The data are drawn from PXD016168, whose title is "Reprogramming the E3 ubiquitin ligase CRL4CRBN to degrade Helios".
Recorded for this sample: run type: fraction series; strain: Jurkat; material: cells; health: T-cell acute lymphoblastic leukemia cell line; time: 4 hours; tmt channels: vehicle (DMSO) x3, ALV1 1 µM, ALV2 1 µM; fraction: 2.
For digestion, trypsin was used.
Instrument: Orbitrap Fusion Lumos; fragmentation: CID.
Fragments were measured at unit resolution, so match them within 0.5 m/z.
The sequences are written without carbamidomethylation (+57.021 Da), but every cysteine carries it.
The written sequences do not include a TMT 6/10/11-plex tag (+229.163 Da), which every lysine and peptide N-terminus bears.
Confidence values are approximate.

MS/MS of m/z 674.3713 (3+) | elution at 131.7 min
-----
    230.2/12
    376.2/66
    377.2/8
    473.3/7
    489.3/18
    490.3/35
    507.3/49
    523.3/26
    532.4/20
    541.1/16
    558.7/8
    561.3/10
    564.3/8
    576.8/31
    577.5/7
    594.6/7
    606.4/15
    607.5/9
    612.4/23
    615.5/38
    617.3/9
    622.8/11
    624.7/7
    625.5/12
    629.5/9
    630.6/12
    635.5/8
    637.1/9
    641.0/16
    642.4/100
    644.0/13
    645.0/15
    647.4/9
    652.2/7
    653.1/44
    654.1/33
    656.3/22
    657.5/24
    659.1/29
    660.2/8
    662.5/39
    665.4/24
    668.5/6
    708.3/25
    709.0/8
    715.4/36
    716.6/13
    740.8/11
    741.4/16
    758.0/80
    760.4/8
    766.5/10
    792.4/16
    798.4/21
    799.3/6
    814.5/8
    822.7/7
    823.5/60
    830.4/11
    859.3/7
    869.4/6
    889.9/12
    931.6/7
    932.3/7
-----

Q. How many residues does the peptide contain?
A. Its length is 16 residues.

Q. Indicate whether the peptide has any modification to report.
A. Yes. Reportable: oxidation on M14.

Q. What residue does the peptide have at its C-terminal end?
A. Lysine [K].

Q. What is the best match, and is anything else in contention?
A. LFPGAPPTAAAGSM[Oxidation]MK, 95%

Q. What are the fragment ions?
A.
m/z 376.2: y1
m/z 377.2: y1 M+1
m/z 489.3: y2-H2O
m/z 490.3: b2
m/z 507.3: y2
m/z 532.4: b9-H2O^2+
m/z 576.8: b10^2+
m/z 612.4: b11^2+
m/z 641.0: b12^2+
m/z 645.0: y11-H2O^2+
m/z 668.5: precursor-H2O^3+
m/z 709.0: y13-H2O^2+
m/z 715.4: b5
m/z 716.6: b5 M+1
m/z 741.4: y4
m/z 758.0: b14^2+
m/z 766.5: y14^2+
m/z 798.4: y5
m/z 799.3: y5 M+1
m/z 814.5: b15-H2O^2+
m/z 823.5: b15^2+
m/z 869.4: y6

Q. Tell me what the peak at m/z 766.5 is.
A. The peak at m/z 766.5 comes from y14^2+, that is, the last 14 residues (PGAPPTAAAGSMMK), charge 2+.

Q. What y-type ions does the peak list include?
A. y1, y2, y4, y5, y6 and y14.

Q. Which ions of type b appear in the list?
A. b2, b5, b10, b11, b12, b14 and b15.